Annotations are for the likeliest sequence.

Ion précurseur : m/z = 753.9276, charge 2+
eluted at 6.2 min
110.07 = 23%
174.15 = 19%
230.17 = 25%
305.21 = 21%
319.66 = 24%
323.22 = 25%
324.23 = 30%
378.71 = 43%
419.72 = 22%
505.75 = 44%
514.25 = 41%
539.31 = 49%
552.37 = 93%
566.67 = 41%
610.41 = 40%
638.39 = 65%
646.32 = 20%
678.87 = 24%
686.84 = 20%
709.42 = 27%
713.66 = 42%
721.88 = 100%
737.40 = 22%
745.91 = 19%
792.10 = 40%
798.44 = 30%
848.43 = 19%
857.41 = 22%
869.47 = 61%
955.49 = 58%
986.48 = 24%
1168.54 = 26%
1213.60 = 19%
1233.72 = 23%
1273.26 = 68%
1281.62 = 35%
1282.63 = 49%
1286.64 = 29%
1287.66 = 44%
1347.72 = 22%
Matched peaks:
305.21  cleaved tag
539.31  b2
552.37  y2
638.39  b3
709.42  b4
798.44  y4
869.47  y5
955.49  b6
Candidate: (tmtpro)-SFVAMDTK(tmtpro)
Probability correct: 98%
Other contenders: n/a
PTMs: a TMTpro tag on the N-terminus and a TMTpro tag on K8 | Formula: C55[13C]14H113N11[15N]4O19S | Theoretical neutral mass: 1505.8409 Da | Precursor error: -0.2 ppm | Cleavages seen: 4 of 7 | Protein: von Willebrand factor A domain-containing protein 8 (VWA8, A3KMH1) | Location: 1880-1887 | Organism: Homo sapiens | Precursor neutral mass: 1505.841 Da | Residues whose order the peaks leave open: S1-F2, M5-D6, T7-K8

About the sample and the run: This sample is of Homo sapiens origin. The sample: run type: fraction series; material: spinal cord tissue; extract: high-pH reversed-phase peptide fraction; fraction: 05. The digesting enzyme was trypsin. Instrument: Orbitrap Astral; fragmentation: HCD.